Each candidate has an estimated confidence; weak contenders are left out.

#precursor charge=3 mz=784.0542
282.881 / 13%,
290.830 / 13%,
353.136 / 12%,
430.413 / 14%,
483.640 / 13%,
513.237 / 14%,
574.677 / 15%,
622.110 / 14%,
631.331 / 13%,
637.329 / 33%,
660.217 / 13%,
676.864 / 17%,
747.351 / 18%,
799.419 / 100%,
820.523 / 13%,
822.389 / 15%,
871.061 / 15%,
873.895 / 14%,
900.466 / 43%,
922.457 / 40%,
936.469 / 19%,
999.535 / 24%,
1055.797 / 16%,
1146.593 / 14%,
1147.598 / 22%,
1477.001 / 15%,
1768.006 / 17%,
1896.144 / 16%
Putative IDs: {"SSSDKLEPTC[Carbamidomethyl]VFVTPAGNWVR": "highly likely, 90%"}
PTMs: carbamidomethylation on C10
Chemical formula: C103H160N28O33S
Monoisotopic mass: 2349.1423 Da
Precursor error: -0.7 ppm
Backbone bonds with an ion: 6 of 20
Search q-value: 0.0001
Protein match: Lymphocyte antigen 75 (LY75, A0A671XYD7)
Location: 1478-1498
Taxon: Sparus aurata
Order not fixed by the main ion series: S1-E7, P8-V11, P15-A16, G17-R21
Peak identities: 631.33 [y(5)+], 799.42 [y(7)+], 900.47 [y(8)+], 999.54 [y(9)+], 1146.59 [y(10)+], 747.35 [b(7)+]

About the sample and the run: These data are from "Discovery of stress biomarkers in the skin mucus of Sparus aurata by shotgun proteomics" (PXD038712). Taxonomy: Sparus aurata. Conditions of this sample: material: skin mucus; treatment: hypoxia. Peptides were produced with trypsin as the protease. Instrument for these spectra: Q Exactive.